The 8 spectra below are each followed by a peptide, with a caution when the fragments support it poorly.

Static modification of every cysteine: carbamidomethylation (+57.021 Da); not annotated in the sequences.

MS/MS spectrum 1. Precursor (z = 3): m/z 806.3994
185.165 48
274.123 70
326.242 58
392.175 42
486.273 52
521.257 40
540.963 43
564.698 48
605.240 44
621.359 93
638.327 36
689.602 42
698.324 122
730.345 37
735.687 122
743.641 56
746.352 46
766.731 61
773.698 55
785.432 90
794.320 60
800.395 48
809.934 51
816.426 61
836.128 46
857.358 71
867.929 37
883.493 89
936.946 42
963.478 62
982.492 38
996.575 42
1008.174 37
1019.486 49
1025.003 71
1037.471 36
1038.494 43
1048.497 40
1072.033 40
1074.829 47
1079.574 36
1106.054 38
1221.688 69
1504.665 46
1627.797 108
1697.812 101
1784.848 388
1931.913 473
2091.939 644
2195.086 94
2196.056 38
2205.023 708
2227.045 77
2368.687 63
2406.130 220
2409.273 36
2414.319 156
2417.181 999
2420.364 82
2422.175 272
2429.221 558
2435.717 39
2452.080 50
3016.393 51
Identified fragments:
precursor: 2417.181
y18: 2205.023
y17: 2091.939
y16: 1931.913
y15: 1784.848
y14: 1697.812
y5: 621.359
y7: 883.493
b3: 326.242
b4: 486.273
a2: 185.165
precursor-18^3+: 800.395
y8: 996.575
y17-18^2+: 1037.471
Top hit: VLLCFSN(deam)GNHYDIVYPITYK
Match confidence: tentative, 60%
Other candidates: VLLCFSNGN(deam)HYDIVYPITYK, doubtful, 10%
The fragments leave the site open.

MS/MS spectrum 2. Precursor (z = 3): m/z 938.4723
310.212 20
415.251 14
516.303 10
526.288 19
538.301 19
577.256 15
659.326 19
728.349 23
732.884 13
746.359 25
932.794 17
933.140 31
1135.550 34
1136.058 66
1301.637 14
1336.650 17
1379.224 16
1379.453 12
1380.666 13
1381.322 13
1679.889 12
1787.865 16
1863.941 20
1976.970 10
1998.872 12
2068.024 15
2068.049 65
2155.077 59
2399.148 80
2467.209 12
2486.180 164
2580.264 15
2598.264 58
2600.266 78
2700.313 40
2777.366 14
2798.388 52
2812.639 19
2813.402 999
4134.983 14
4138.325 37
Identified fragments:
precursor: 2813.402
y22: 2486.180
y21: 2399.148
y20^2+ isotope: 1136.058
y18: 2068.049
y19: 2155.077
y24: 2700.313
y20^2+: 1135.550
b7: 746.359
b7-18: 728.349
b3-18: 310.212
y4: 538.301
b5-18: 526.288
b6: 659.326
precursor-17^3+: 932.794
b4: 415.251
y13^2+: 732.884
Top hit: LTLSEDSPYETLHSFISNAVAPFFK
Match confidence: fairly confident, 90%
Modifications: none; Molecular formula: C131H193N29O40; Bonds covered: 8 of 24; Organism: Mus musculus; Termini: one end was not made by the enzyme

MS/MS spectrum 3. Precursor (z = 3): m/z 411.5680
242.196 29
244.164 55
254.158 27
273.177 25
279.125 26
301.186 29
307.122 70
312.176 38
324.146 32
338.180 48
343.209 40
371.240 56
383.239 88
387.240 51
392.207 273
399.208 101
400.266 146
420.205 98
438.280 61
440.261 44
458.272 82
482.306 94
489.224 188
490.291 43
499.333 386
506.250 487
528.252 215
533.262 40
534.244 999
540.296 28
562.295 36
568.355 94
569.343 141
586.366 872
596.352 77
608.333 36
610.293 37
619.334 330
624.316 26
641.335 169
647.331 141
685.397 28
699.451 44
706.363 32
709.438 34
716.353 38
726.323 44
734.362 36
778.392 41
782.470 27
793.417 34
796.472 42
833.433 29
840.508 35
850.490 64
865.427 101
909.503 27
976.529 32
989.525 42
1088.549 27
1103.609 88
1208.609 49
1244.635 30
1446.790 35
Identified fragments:
b4: 534.244
y5: 586.366
a4: 506.250
y4: 499.333
a5: 619.334
y3: 400.266
y5-17: 569.343
b5: 647.331
y5-18: 568.355
y4-17: 482.306
y3-17: 383.239
y2: 244.164
internal SVRP: 440.261
y6: 699.451
b8: 989.525
y7: 796.472
internal SVR: 343.209
b6-18: 716.353
b6: 734.362
a6: 706.363
b2: 324.146
b7: 833.433
Top hit: WHLN(-nh3)LSVRPK
Match confidence: leaning, 75%

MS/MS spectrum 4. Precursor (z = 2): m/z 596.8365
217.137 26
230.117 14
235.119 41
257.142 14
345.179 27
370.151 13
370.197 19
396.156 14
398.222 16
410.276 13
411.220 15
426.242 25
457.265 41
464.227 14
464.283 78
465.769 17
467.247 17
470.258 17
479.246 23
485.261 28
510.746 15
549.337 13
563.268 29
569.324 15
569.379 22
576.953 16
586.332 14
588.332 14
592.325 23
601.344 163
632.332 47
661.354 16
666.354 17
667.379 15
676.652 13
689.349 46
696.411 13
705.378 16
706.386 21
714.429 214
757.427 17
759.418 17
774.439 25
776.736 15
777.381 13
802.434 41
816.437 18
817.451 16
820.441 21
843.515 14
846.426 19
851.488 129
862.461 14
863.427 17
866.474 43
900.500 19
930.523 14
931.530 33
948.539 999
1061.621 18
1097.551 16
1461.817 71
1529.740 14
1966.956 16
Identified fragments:
y8: 948.539
y6: 714.429
y5: 601.344
y7: 851.488
y4: 464.283
internal PHLHF: 632.332
internal PHLHFG: 689.349
internal PH: 235.119
internal PHLH: 485.261
a2: 217.137
y7^2+: 426.242
b4: 479.246
b5: 592.325
y9: 1061.621
Top hit: MLPHLHFGLK
Match confidence: confident, 99%
Modifications: none; Molecular formula: C57H89N15O11S; Bonds covered: 6 of 9; Organism: Mus musculus; Termini: one end was not made by the enzyme

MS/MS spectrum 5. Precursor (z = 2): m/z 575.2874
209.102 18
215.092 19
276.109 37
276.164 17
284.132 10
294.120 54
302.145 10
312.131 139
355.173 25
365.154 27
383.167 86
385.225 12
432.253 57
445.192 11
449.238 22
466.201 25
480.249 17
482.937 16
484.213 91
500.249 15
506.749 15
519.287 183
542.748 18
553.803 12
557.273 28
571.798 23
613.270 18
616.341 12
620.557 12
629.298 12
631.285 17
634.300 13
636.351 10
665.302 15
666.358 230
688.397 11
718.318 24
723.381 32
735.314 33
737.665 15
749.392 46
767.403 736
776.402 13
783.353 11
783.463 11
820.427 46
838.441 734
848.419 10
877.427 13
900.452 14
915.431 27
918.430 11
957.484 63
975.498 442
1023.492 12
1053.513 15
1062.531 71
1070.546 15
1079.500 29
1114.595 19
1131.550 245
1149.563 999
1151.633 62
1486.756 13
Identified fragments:
precursor: 1149.563
y7: 767.403
y8: 838.441
y9: 975.498
y6: 666.358
y5: 519.287
b3: 312.131
b5: 484.213
b4: 383.167
y10: 1062.531
y9-18: 957.484
y4: 432.253
b3-18: 294.120
y8-18: 820.427
y7-18: 749.392
b4-18: 365.154
a4: 355.173
b5-18: 466.201
b7: 718.318
internal TFSL: 449.238
internal HA: 209.102
b6-18: 613.270
b6: 631.285
b9: 918.430
y3-17: 302.145
a3: 284.132
Top hit: SSHATFSLSGR
Match confidence: confident, 99%
Modifications: none; Molecular formula: C48H76N16O17; Bonds covered: 8 of 10; Organism: Mus musculus; Termini: one end was not made by the enzyme

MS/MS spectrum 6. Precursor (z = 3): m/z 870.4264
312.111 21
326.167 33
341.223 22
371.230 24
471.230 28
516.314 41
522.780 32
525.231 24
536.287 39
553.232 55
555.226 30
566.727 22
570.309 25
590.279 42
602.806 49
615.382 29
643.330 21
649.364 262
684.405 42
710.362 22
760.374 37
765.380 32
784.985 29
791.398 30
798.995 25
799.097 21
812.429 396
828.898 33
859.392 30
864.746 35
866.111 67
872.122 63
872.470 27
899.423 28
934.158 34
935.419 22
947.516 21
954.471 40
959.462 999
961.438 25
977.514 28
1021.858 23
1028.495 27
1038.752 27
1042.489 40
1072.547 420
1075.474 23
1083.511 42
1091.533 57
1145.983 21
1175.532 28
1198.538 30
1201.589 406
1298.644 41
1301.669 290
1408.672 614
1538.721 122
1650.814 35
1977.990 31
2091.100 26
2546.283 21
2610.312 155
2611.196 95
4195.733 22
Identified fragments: none made
Top hit: not identified

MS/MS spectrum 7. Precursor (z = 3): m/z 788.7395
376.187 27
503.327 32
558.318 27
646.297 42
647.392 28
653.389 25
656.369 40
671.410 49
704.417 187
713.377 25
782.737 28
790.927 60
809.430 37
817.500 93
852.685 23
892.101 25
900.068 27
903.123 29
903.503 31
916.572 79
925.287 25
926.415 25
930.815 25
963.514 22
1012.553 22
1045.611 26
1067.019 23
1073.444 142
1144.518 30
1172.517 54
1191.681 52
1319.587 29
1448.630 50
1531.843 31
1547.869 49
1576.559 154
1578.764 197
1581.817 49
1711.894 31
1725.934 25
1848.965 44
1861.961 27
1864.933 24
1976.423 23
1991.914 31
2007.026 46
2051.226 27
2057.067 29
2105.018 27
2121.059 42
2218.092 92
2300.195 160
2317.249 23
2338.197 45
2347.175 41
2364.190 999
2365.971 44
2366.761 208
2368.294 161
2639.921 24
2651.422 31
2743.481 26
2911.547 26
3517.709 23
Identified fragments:
precursor: 2364.190
y6: 704.417
b10: 1073.444
y7: 817.500
b20: 2218.092
y8: 916.572
b11: 1172.517
b13: 1448.630
y17: 2007.026
y15: 1848.965
y18: 2121.059
b18: 1991.914
y14: 1711.894
a11: 1144.518
y18-64: 2057.067
b12: 1319.587
precursor-18^3+: 782.737
y5: 647.392
b19: 2105.018
internal VFE: 376.187
y9: 1045.611
b9: 926.415
Top hit: SGVNGTHICM(ox)VFEVLGHHLLK
Match confidence: confident, 99%
Modifications: oxidation on M10; Molecular formula: C104H166N30O29S2; Bonds covered: 15 of 20; Organism: Mus musculus; Termini: one end was not made by the enzyme

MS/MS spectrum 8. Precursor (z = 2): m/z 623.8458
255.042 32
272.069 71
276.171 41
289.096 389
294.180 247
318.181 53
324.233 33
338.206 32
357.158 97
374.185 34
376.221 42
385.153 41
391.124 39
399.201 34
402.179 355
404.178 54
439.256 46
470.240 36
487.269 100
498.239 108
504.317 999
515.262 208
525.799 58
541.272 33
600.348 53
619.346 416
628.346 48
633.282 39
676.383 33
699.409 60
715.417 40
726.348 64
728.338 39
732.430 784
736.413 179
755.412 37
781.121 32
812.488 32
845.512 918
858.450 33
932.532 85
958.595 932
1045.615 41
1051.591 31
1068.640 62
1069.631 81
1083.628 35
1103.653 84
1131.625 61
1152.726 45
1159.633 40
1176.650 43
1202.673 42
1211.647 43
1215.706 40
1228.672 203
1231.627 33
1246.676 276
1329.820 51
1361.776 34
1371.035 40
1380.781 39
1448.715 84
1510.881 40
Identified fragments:
y4: 504.317
y8: 958.595
y7: 845.512
y6: 732.430
y5: 619.346
b2: 289.096
b3: 402.179
precursor: 1246.676
y2: 294.180
b4: 515.262
b4-17: 498.239
a4: 487.269
y9-17: 1069.631
b2-17: 272.069
b6-17: 726.348
y9-18: 1068.640
a5: 600.348
b5: 628.346
internal ILDP: 439.256
y2-18: 276.171
b3-17: 385.153
a3: 374.185
Top hit: CQLILDPIFK
Match confidence: confident, 99%
Modifications: only the fixed ones; Molecular formula: C58H95N13O15S; Bonds covered: 6 of 9; Organism: Mus musculus; Termini: one end was not made by the enzyme

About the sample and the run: The sample comes from Mus musculus. Protease for the digest: trypsin. The instrument used was timsTOF Pro. Where isotope peaks gave a fragment's charge, it was converted to its singly charged m/z.